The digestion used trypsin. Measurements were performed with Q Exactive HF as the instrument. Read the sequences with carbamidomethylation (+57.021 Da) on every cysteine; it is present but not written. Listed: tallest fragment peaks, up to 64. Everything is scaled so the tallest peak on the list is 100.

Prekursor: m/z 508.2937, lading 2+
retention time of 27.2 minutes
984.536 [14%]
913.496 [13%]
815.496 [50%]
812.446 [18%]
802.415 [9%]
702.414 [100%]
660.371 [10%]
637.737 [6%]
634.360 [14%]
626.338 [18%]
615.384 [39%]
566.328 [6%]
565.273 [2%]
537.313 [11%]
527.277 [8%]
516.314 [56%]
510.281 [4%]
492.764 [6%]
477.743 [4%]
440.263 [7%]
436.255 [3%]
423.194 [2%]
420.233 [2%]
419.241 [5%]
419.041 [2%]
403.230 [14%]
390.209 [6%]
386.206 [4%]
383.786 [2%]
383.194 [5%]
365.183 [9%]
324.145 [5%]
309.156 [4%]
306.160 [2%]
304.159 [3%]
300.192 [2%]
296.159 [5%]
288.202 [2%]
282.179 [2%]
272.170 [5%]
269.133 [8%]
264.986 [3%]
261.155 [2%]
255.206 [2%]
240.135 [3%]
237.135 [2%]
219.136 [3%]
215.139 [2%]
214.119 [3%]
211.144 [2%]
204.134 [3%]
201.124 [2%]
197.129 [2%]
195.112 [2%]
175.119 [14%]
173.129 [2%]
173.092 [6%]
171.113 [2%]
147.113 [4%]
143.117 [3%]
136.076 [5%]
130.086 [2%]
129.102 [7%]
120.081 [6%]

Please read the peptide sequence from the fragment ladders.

Precursor m/z 508.2937 at 2+ works out to 1014.573 Da neutral mass.

y ladder, read from the C-terminal end, beginning with water plus a proton (19.018):
y1 175.119: +156.101 = R
y2 304.159: +129.040 = E
y3 403.230: +99.071 = V
y4 516.314: +113.084 = L/I
y5 615.384: +99.070 = V
y6 702.414: +87.030 = S
y7 815.496: +113.082 = L/I
From the final y ion to the full peptide (MH+): 200.08 = a gap consistent with A + E

Together the steps give [200.08 Da]LSVLVER, with each open stretch written as its mass. Read L as L or I.

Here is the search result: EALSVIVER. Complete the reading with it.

EA weighs 200.080, for the gap of 200.08.
Its calculated mass is 1014.571 Da, and the precursor gives 1014.573.

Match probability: 0.99
Fragment matches: 175.119 (y1); 304.159 (y2); 403.230 (y3); 516.314 (y4); 615.384 (y5); 702.414 (y6); 815.496 (y7); 386.206 (y3-NH3); 296.159 (b3-H2O); 383.194 (b4-H2O); 173.092 (a2); 173.129 (int. LS-CO); 201.124 (int. LS); 282.179 (int. LSV-H2O); 300.192 (int. LSV)